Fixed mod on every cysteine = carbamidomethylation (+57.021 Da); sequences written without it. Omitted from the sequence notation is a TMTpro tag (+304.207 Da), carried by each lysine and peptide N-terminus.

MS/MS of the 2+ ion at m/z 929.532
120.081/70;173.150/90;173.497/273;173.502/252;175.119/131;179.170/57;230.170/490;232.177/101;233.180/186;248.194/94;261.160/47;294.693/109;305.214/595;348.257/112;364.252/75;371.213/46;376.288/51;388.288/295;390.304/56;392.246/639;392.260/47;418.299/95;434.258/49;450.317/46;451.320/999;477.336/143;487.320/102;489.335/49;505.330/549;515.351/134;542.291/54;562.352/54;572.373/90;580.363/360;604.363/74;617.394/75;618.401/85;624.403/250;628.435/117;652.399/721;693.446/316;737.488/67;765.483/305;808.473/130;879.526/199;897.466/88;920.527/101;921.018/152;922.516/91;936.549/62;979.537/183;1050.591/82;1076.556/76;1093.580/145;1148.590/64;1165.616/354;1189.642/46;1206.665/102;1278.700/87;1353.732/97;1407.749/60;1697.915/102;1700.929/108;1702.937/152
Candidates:
1. SLFLNGNDIEK (99%)
Mods: only the fixed ones
Molecular formula: C71[13C]14H138N16[15N]4O25
Calculated monoisotopic mass: 1857.0493 Da
Matched intensity: 66%
Backbone bonds with an ion: 10 of 10
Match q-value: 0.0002
Source protein: SLIT and NTRK-like family, member 3 (Slitrk3, D4A062)
Marked peaks: 451.320 [y1 +K]; 580.363 [y2 +E]; 693.446 [y3 +I]; 808.473 [y4 +D]; 922.516 [y5 +N]; 979.537 [y6 +G]; 1093.580 [y7 +N]; 1206.665 [y8 +L]; 1353.732 [y9 +F]; 392.246 [b1 +S]; 505.330 [b2 +L]; 652.399 [b3 +F]; 765.483 [b4 +L]; 879.526 [b5 +N]; 936.549 [b6 +G]; 1050.591 [b7 +N]; 1165.616 [b8 +D]; 1278.700 [b9 +I]; 1407.749 [b10 +E]; 562.352 [y2-H2O]; 1076.556 [y7-NH3]; 1189.642 [y8-NH3]; 487.320 [b2-H2O]; 1148.590 [b8-NH3]; 364.252 [a1]; 477.336 [a2]; 624.403 [a3]; 737.488 [a4]; 920.527 [precursor-H2O²⁺]; 921.018 [precursor-NH3²⁺]; 261.160 [internal-LF]; 120.081 [immonium F]; 305.214 [cleaved tag]

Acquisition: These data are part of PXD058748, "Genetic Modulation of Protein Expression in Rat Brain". Source species: Rattus norvegicus. Conditions of this sample: material: whole brain. The proteins were cleaved with trypsin. Note that the data were acquired on Orbitrap Fusion with HCD fragmentation.